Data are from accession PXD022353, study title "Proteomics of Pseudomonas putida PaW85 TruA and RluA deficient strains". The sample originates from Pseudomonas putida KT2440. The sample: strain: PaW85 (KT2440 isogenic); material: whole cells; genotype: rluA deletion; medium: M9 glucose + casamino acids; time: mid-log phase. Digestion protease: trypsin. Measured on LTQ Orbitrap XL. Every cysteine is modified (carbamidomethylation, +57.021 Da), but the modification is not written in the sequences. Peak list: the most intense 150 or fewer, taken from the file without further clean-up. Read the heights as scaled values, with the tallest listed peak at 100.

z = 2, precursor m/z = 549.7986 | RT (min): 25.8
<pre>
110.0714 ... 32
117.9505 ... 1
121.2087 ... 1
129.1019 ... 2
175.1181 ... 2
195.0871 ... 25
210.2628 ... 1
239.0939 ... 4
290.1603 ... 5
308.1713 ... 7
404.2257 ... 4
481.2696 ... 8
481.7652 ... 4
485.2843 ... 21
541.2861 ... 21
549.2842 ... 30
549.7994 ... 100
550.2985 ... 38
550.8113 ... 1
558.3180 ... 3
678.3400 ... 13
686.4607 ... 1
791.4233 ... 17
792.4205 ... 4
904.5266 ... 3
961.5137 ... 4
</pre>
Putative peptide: HGILHHSAAR (secure)
Chemical formula: C47H75N19O12 | Calculated mass: 1097.5843 Da | Precursor mass error: -1.5 ppm | Explained intensity: 81% | From protein: Histone deacetylase family protein (PP_4764, Q88DQ9) | Position in protein: 289-298 | Taxon: Pseudomonas putida | Order not shown by the fragments: S7-A9
Peaks accounted for: 110.0714 [immonium H], 175.1181 [y1], 195.0871 [b2], 290.1603 [b3-H2O], 308.1713 [b3], 404.2257 [y4], 481.2696 [y9++], 541.2861 [y5], 549.7994 [prec++], 550.2985 [prec++ isotope], 558.3180 [b5], 678.3400 [y6], 791.4233 [y7], 792.4205 [y7 isotope], 904.5266 [y8], 961.5137 [y9]